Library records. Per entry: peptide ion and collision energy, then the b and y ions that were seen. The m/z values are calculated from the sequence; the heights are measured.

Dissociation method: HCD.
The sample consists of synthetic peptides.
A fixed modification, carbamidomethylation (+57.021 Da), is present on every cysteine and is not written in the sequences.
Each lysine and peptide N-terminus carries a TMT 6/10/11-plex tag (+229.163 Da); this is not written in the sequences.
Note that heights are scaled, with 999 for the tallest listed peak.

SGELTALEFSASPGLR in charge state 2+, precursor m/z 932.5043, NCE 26
    mz: 175.12 ab: 529 label: y1
    mz: 317.20 ab: 450 label: b1
    mz: 374.22 ab: 140 label: b2
    mz: 442.28 ab: 669 label: y4
    mz: 503.27 ab: 999 label: b3
    mz: 529.31 ab: 280 label: y5
    mz: 600.35 ab: 180 label: y6
    mz: 616.35 ab: 619 label: b4
    mz: 687.38 ab: 300 label: y7
    mz: 717.40 ab: 629 label: b5
    mz: 788.44 ab: 559 label: b6
    mz: 834.45 ab: 949 label: y8
    mz: 901.52 ab: 569 label: b7
    mz: 963.49 ab: 579 label: y9
    mz: 1030.56 ab: 939 label: b8
    mz: 1076.57 ab: 470 label: y10
    mz: 1177.63 ab: 270 label: b9
    mz: 1248.66 ab: 659 label: y12
    mz: 1264.66 ab: 160 label: b10
    mz: 1335.70 ab: 280 label: b11
    mz: 1361.74 ab: 589 label: y13
    mz: 1422.73 ab: 749 label: b12
    mz: 1490.78 ab: 120 label: y14
    mz: 1547.81 ab: 270 label: y15
    mz: 1689.89 ab: 190 label: b15

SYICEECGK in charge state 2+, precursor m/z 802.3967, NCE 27
    mz: 317.20 ab: 529 label: b1
    mz: 376.28 ab: 200 label: y1
    mz: 433.30 ab: 310 label: y2
    mz: 480.27 ab: 549 label: b2
    mz: 506.23 ab: 30 label: y6++
    mz: 593.35 ab: 999 label: b3
    mz: 722.37 ab: 350 label: y4
    mz: 753.38 ab: 220 label: b4
    mz: 851.41 ab: 270 label: y5
    mz: 882.42 ab: 320 label: b5
    mz: 1011.47 ab: 759 label: b6
    mz: 1124.53 ab: 250 label: y7
    mz: 1171.50 ab: 80 label: b7
    mz: 1287.59 ab: 190 label: y8

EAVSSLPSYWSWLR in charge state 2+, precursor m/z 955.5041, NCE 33
    mz: 175.12 ab: 579 label: y1
    mz: 288.20 ab: 80 label: y2
    mz: 359.21 ab: 999 label: b1
    mz: 430.25 ab: 989 label: b2
    mz: 474.28 ab: 90 label: y3
    mz: 529.32 ab: 919 label: b3
    mz: 561.31 ab: 110 label: y4
    mz: 616.35 ab: 360 label: b4
    mz: 703.38 ab: 509 label: b5
    mz: 747.39 ab: 80 label: y5
    mz: 816.47 ab: 749 label: b6
    mz: 910.46 ab: 40 label: y6
    mz: 913.52 ab: 20 label: b7
    mz: 997.49 ab: 30 label: y7
    mz: 1000.55 ab: 60 label: b8
    mz: 1094.54 ab: 639 label: y8
    mz: 1163.61 ab: 100 label: b9
    mz: 1207.63 ab: 110 label: y9
    mz: 1294.66 ab: 120 label: y10
    mz: 1349.69 ab: 50 label: b10
    mz: 1381.69 ab: 320 label: y11
    mz: 1436.73 ab: 40 label: b11
    mz: 1480.76 ab: 130 label: y12
    mz: 1551.80 ab: 160 label: y13
    mz: 1622.81 ab: 10 label: b12
    mz: 1735.89 ab: 20 label: b13

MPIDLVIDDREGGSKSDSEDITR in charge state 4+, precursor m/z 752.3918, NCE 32
    mz: 175.12 ab: 230 label: y1
    mz: 276.17 ab: 20 label: y2
    mz: 361.21 ab: 270 label: b1
    mz: 389.25 ab: 330 label: y3
    mz: 458.26 ab: 10 label: b2
    mz: 504.28 ab: 70 label: y4
    mz: 571.35 ab: 20 label: b3
    mz: 589.30 ab: 330 label: y14+++
    mz: 627.64 ab: 999 label: y15+++
    mz: 665.99 ab: 30 label: y16+++
    mz: 686.37 ab: 330 label: b4
    mz: 695.72 ab: 20 label: b15+++
    mz: 699.39 ab: 40 label: b10++
    mz: 703.68 ab: 30 label: y17+++
    mz: 720.35 ab: 250 label: y6
    mz: 724.73 ab: 10 label: b16+++
    mz: 740.88 ab: 90 label: y12++
    mz: 763.07 ab: 350 label: b17+++
    mz: 763.91 ab: 20 label: b11++
    mz: 774.40 ab: 420 label: y19+++
    mz: 792.08 ab: 20 label: b18+++
    mz: 792.42 ab: 30 label: b12++
    mz: 799.46 ab: 140 label: b5
    mz: 805.40 ab: 80 label: y13++
    mz: 812.74 ab: 30 label: y20+++
    mz: 835.10 ab: 50 label: b19+++
    mz: 850.43 ab: 10 label: y21+++
    mz: 873.44 ab: 549 label: b20+++
    mz: 882.79 ab: 460 label: y22+++
    mz: 883.45 ab: 430 label: y14++
    mz: 898.53 ab: 100 label: b6
    mz: 911.13 ab: 60 label: b21+++
    mz: 940.96 ab: 20 label: y15++
    mz: 944.82 ab: 120 label: b22+++
    mz: 998.47 ab: 20 label: y16++
    mz: 1055.02 ab: 40 label: y17++
    mz: 1104.55 ab: 20 label: y18++
    mz: 1126.64 ab: 220 label: b8
    mz: 1241.66 ab: 70 label: b9

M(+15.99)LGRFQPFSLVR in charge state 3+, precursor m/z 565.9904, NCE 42
    mz: 175.12 ab: 999 label: y1
    mz: 274.19 ab: 50 label: y2
    mz: 352.21 ab: 20 label: b4++
    mz: 359.72 ab: 70 label: y6++
    mz: 377.21 ab: 50 label: b1
    mz: 387.27 ab: 50 label: y3
    mz: 474.30 ab: 190 label: y4
    mz: 489.77 ab: 70 label: b6++
    mz: 490.29 ab: 60 label: b2
    mz: 547.31 ab: 20 label: b3
    mz: 575.33 ab: 40 label: y9++
    mz: 603.84 ab: 270 label: y10++
    mz: 611.83 ab: 30 label: b8++
    mz: 621.37 ab: 170 label: y5
    mz: 655.35 ab: 80 label: b9++
    mz: 660.38 ab: 220 label: y11++
    mz: 711.89 ab: 10 label: b10++
    mz: 718.42 ab: 679 label: y6
    mz: 846.48 ab: 80 label: y7
    mz: 993.55 ab: 110 label: y8

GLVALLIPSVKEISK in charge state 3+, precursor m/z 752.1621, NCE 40
    mz: 287.19 ab: 230 label: b1
    mz: 376.28 ab: 210 label: y1
    mz: 400.28 ab: 480 label: b2
    mz: 463.31 ab: 240 label: y2
    mz: 499.34 ab: 470 label: b3
    mz: 531.85 ab: 140 label: y5++
    mz: 570.38 ab: 799 label: b4
    mz: 576.39 ab: 190 label: y3
    mz: 581.38 ab: 80 label: y6++
    mz: 624.90 ab: 60 label: y7++
    mz: 673.43 ab: 819 label: y8++
    mz: 683.47 ab: 999 label: b5
    mz: 705.43 ab: 180 label: y4
    mz: 729.97 ab: 160 label: y9++
    mz: 775.53 ab: 50 label: b11++
    mz: 786.51 ab: 60 label: y10++
    mz: 796.55 ab: 909 label: b6
    mz: 840.05 ab: 110 label: b12++
    mz: 843.05 ab: 70 label: y11++
    mz: 878.57 ab: 40 label: y12++
    mz: 896.59 ab: 40 label: b13++
    mz: 909.63 ab: 380 label: b7
    mz: 1062.69 ab: 90 label: y5
    mz: 1248.79 ab: 70 label: y7
    mz: 1345.85 ab: 849 label: y8
    mz: 1458.93 ab: 50 label: y9